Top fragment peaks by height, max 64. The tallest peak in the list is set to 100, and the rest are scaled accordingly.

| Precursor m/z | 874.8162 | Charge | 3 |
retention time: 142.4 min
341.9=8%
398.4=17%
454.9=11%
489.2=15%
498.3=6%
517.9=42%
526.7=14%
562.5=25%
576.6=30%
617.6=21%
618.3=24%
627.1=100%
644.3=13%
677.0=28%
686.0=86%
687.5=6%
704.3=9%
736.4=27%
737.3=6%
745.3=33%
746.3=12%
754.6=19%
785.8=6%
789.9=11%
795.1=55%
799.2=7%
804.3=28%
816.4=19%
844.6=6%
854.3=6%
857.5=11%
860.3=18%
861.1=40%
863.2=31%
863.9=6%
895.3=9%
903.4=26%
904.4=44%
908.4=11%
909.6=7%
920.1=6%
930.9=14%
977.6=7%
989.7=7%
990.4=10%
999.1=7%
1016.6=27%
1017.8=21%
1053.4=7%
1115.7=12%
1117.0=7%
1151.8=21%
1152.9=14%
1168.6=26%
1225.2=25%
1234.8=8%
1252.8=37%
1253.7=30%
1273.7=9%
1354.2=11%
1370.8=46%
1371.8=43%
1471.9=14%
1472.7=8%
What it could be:
* [TMT6plex]-DHAELLSGVTPGTVLSATDQLLR (very strong, 99%)
PTMs: a TMT 6/10/11-plex tag on the N-terminus
Monoisotopic mass: 2621.4227 Da
Cleavages seen: 16 of 22
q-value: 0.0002
Protein: UV-damage endonuclease (PAPYR_2137, A0ABQ8UQX1)
Protein positions: 676-698
Stretches of unproven order: D1-E4, D19-L21, L22-R23
Interpreted peaks: 341.9 b4++ | 398.4 b5++ | 454.9 b6++ | 498.3 b7++ | 526.7 b8++ | 576.6 b9++ | 627.1 b10++ | 644.3 y5 | 677.0 y13-H2O++ | 686.0 y13++ | 704.3 b12++ | 736.4 y14++ | 745.3 y6 | 746.3 y6 isotope | 754.6 b13++ | 785.8 y15++ | 804.3 b14++ | 816.4 y7 | 903.4 y8 | 904.4 b16++ | 908.4 b6 | 909.6 b6 isotope | 977.6 b7-H2O | 990.4 b18++ | 1016.6 y9 | 1017.8 y9 isotope | 1115.7 y10 | 1151.8 b9 | 1152.9 b9 isotope | 1168.6 b21++ | 1234.8 b10-H2O | 1252.8 b10 | 1253.7 b10 isotope | 1273.7 y12 | 1370.8 y13 | 1371.8 y13 isotope | 1471.9 y14 | 1472.7 y14 isotope

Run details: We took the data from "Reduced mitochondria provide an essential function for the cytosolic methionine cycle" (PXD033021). The sample is from Paratrimastix pyriformis. Sample conditions: material: cells; tmt channels: differential centrifugation subcellular fractions (LOPIT). Proteins were digested with trypsin. How were the spectra acquired? On Orbitrap Fusion, using CID. Expect fragment mass errors of up to 0.5 m/z.